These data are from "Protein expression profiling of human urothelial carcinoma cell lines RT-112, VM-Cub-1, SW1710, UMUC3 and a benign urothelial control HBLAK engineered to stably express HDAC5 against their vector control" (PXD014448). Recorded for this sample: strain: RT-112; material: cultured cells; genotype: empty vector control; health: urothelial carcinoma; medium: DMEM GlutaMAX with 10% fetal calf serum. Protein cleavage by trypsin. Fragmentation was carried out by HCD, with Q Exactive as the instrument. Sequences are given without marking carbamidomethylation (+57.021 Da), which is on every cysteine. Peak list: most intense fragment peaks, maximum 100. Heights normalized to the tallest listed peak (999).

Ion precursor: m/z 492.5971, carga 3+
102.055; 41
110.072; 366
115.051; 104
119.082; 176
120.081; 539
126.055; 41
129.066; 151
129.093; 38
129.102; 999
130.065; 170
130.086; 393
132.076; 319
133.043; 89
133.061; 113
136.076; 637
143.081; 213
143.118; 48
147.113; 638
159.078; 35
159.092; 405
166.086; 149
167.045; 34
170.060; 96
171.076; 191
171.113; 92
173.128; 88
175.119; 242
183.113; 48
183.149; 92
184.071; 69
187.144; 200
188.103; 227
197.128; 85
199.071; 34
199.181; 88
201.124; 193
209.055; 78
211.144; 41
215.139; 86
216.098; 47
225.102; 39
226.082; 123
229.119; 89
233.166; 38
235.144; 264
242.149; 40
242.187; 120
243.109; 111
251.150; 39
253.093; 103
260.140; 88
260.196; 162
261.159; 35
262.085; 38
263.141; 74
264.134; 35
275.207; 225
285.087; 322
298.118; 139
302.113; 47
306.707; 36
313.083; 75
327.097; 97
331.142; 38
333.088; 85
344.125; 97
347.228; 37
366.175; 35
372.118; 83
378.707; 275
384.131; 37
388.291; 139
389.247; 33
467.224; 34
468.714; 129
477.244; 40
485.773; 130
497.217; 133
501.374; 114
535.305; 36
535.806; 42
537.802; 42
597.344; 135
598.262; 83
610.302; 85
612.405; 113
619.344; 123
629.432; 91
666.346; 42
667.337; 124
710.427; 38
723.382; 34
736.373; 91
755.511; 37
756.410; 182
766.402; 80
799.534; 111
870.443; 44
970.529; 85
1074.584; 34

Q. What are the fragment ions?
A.
* 147.113 = y1 +K
* 275.207 = y2 +K
* 388.291 = y3 +L
* 501.374 = y4 +I
* 629.432 = y5 +Q
* 799.534 = y7 +GL
* 1074.584 = y9 +DC
* 537.802 = y9++
* 216.098 = b2 +NT
* 129.102 = y1-H2O
* 130.086 = y1-NH3
* 612.405 = y5-NH3
* 306.707 = y5-NH3++
* 199.071 = b2-NH3
* 188.103 = a2
* 331.142 = CGL internal
* 333.088 = DCG internal
* 133.043 = imm. C(cam)
* 159.092 = imm. W

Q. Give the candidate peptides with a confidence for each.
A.
* NTWDCGLQILKK | 0.99

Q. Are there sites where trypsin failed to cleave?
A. The peptide has 1, after K11.

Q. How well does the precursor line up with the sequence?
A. Calculated m/z 492.5940 implies an error of +6.2 ppm.

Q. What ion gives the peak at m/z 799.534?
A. m/z 799.534 is labelled y7, which refers to the last 7 residues (GLQILKK), charge 1+.

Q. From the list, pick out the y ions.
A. y1, y2, y3, y4, y5, y7 and y9.